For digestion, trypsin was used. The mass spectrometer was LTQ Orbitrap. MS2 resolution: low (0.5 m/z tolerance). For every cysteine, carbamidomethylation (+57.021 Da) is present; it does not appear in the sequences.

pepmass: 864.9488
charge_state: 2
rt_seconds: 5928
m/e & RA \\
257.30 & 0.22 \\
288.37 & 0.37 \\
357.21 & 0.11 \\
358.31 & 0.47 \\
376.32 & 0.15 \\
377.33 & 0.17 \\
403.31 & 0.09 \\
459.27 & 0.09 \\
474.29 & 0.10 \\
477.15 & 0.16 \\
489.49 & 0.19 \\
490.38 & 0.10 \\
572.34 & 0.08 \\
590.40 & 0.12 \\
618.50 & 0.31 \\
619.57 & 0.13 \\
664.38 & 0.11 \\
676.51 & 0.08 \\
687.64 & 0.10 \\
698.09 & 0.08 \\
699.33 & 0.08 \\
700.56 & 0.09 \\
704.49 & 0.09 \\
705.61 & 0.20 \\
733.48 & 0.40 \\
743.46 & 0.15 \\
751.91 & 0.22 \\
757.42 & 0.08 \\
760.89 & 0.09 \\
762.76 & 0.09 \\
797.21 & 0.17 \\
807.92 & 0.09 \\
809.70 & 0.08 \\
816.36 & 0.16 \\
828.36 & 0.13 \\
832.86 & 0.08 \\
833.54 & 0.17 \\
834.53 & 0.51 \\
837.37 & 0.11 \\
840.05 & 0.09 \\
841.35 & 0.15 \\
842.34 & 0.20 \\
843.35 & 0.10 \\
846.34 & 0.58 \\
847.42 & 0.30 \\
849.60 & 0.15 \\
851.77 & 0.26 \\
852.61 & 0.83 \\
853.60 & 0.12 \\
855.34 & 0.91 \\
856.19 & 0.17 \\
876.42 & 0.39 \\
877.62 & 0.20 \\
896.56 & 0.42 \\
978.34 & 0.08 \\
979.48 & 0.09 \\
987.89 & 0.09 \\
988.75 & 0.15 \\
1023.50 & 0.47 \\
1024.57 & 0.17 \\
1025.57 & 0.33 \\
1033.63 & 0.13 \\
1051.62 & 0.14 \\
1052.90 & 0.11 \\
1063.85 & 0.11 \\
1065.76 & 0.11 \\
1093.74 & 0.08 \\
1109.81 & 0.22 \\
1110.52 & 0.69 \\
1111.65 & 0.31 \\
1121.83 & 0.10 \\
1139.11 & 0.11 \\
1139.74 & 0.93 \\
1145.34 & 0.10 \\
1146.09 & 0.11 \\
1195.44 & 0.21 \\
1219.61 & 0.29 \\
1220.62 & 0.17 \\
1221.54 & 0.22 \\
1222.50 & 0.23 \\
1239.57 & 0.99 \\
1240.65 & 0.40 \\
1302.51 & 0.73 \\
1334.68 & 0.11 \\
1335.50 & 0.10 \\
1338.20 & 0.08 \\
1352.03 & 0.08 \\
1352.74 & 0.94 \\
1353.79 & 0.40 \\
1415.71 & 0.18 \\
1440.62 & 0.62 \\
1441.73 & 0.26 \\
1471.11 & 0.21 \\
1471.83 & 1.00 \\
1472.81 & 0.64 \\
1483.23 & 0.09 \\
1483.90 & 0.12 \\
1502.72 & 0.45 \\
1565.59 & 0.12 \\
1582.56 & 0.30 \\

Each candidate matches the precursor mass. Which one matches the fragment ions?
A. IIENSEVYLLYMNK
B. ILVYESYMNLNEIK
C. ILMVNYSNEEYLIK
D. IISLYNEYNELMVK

D, namely IISLYNEYNELMVK.

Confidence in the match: high
Assignments:
- 377.33: y3
- 572.34: b5-H2O
- 590.40: b5
- 676.51: a6
- 704.49: b6
- 733.48: y6
- 751.91: y12²⁺
- 833.54: b7
- 896.56: y7
- 979.48: b8-NH3
- 1025.57: y8
- 1110.52: b9
- 1111.65: b9 iso1
- 1139.74: y9
- 1221.54: b10-H2O
- 1239.57: b10
- 1240.65: b10 iso1
- 1302.51: y10
- 1334.68: b11-H2O
- 1335.50: b11-H2O iso1
- 1352.74: b11
- 1353.79: b11 iso1
- 1415.71: y11
- 1483.90: b12
- 1502.72: y12